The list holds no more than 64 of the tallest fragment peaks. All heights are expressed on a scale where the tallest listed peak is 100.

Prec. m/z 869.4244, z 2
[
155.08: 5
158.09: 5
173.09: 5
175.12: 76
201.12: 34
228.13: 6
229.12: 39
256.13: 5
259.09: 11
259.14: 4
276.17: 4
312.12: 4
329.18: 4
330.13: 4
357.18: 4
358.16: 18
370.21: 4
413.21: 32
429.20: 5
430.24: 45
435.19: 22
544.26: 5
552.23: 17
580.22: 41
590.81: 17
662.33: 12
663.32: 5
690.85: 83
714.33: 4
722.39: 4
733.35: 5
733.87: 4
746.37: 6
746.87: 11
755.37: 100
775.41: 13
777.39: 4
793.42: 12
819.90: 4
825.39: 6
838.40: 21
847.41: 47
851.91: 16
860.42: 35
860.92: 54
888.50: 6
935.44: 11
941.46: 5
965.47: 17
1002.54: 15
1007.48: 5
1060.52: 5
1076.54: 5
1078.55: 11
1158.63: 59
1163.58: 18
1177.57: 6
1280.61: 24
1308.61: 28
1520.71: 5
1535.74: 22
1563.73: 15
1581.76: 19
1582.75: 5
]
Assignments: 175.12 -> y1 | 276.17 -> y2 | 430.24 -> y4 | 662.33 -> y6 | 775.41 -> y7 | 888.50 -> y8 | 1002.54 -> y9 | 1158.63 -> y11 | 690.85 -> y13^2+ | 755.37 -> y14^2+ | 229.12 -> b2 | 358.16 -> b3 | 429.20 -> b4 | 580.22 -> b5 | 1177.57 -> b11 | 1308.61 -> b12 | 1563.73 -> b15 | 158.09 -> y1-17 | 259.14 -> y2-17 | 413.21 -> y4-17 | 746.37 -> y14-18^2+ | 201.12 -> a2 | 552.23 -> a5 | 1535.74 -> a15 | 860.42 -> prec-18^2+ | 860.92 -> prec-17^2+ | 155.08 -> int. PG | 228.13 -> int. NL | 256.13 -> int. PGT | 259.09 -> int. EE | 312.12 -> int. EEA-18 | 330.13 -> int. EEA
Best hit: VEEAEGVNLITMPGTR, carrying a sodium ion in place of a proton (+21.982 Da) at an undetermined site
Estimated confidence: very likely
Runners-up: none

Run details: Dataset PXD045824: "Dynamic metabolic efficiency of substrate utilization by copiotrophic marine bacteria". Species in the dataset: Alteromonas macleodii and Ruegeria pomeroyi DSS-3. The digesting enzyme was trypsin. Instrument | Orbitrap Fusion.